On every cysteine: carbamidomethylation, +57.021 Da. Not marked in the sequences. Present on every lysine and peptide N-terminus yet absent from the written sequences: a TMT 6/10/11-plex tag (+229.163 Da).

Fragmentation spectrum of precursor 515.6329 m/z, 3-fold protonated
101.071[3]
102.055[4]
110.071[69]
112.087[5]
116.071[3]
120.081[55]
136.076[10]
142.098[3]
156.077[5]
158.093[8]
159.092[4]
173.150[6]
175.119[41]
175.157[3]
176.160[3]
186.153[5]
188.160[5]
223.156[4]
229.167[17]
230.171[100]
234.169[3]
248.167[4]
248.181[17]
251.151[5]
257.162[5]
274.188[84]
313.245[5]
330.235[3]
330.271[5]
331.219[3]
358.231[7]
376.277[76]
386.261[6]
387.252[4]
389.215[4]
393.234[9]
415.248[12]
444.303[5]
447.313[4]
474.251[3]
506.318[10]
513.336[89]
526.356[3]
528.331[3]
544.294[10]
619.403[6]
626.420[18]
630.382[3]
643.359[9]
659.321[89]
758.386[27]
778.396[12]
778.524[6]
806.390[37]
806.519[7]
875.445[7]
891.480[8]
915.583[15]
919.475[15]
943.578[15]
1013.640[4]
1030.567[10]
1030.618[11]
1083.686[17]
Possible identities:
1. QGEDFLLHK (99%)
Chemical formula: C65[13C]8H115N15[15N]2O19
Calculated mass: 1543.8764 Da
Error: +0.3 ppm
Intensity explained: 59%
Measured neutral mass: 1543.877 Da
Marked peaks:
- Imm-Q, 101.07
- Imm-E, 102.06
- Imm-H, 110.07
- Imm-F, 120.08
- internal LH-CO, 223.16
- intact tag, 230.17
- internal LH, 251.15
- a1, 330.24
- b1, 358.23
- y1, 376.28
- b2, 415.25
- y2, 513.34
- b3, 544.29
- y3, 626.42
- b4, 659.32
- a5, 778.40
- b5, 806.39
- a6, 891.48
- b6, 919.48

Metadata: Sample: Homo sapiens. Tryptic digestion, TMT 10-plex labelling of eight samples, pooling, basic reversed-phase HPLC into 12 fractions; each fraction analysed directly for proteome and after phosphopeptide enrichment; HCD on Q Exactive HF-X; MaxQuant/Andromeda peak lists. Recorded for this sample: strain: iPSC line with NKX2-1 GFP and SFTPC tdTomato reporters; material: iPSC-derived alveolar epithelial type 2 cells; genotype: doxycycline-inducible KRAS G12D in AAVS1; extract: whole proteome; tmt mix: doxycycline vs vehicle. Protease for the digest: trypsin. Note that the instrument was Q Exactive HF-X. Fragments with a clear isotope pattern were recalculated as singly charged ions.